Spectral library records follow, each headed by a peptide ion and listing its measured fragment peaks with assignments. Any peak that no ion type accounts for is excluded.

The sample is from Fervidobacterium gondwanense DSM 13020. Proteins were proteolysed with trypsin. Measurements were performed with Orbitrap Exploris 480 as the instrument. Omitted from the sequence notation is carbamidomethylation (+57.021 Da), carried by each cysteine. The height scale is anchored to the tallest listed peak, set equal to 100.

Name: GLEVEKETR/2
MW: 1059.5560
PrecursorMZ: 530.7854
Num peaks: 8
143.118 100 a2
171.113 43 b2
276.165 19 y2
300.154 24 b3
436.727 27 y7-H2O++
662.347 43 y5
761.415 53 y6
890.461 34 y7
Chance of being right: 0.99